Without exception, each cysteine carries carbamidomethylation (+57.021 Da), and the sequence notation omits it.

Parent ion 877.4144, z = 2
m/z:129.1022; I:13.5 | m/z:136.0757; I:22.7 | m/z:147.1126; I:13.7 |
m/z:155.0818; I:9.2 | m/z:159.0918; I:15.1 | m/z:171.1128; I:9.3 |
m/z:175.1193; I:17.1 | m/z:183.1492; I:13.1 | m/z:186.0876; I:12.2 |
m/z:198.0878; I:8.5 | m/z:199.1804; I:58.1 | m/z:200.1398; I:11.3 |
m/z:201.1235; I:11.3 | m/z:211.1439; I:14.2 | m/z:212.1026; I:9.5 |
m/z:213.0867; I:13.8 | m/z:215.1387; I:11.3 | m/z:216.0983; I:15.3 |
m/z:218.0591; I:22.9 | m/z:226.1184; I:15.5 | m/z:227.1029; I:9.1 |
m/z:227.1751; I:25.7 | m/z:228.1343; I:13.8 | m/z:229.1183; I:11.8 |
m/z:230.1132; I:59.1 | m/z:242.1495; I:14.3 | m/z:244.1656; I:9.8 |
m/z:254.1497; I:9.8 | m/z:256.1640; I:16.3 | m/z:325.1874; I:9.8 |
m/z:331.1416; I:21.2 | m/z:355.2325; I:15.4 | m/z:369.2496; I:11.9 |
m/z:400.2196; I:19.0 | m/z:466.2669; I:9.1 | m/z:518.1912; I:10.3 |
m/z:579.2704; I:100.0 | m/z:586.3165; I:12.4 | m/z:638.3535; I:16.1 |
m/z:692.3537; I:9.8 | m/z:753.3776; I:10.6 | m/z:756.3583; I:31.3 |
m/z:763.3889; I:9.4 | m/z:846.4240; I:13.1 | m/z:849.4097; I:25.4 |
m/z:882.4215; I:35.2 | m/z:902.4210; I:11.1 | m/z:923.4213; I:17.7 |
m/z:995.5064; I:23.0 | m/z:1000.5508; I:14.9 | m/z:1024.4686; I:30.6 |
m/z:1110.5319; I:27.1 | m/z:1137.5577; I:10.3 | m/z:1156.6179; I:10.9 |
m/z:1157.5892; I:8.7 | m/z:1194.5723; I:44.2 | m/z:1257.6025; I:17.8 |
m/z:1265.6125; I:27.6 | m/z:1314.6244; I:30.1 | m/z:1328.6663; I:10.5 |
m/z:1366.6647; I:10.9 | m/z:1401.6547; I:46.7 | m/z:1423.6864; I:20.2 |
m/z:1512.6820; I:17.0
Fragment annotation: y4 = 579.2704, GTA internal = 230.1132, b14-H2O = 1401.6547, y10 = 1194.5723, y8 = 1024.4686, y11 = 1265.6125, b2 = 218.0591, b3 = 331.1416, y13 = 1423.6864, y7 = 923.4213, y1 = 175.1193, AGL internal = 242.1495, GLG internal = 228.1343, y12 = 1366.6647, y9 = 1137.5577, y5 = 692.3537, GTA-H2O internal = 212.1026, y6 = 763.3889
Putative peptide: CGLGTAGLTCAIPFCR
Match confidence: confident, 99%
Could also be: n/a
Precursor mass error: +1.9 ppm
Intensity explained: 40%
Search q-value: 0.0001
Measured neutral mass: 1752.814 Da

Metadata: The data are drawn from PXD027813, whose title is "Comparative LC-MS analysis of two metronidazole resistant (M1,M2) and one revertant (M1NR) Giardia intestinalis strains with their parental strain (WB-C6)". Derived from Giardia lamblia ATCC 50803. The sample: material: trophozoite cells; medium: TYI-S-33; strain: WB-C6; genotype: parental, metronidazole sensitive. Protease used: trypsin. Acquisition: HCD on Q Exactive Plus.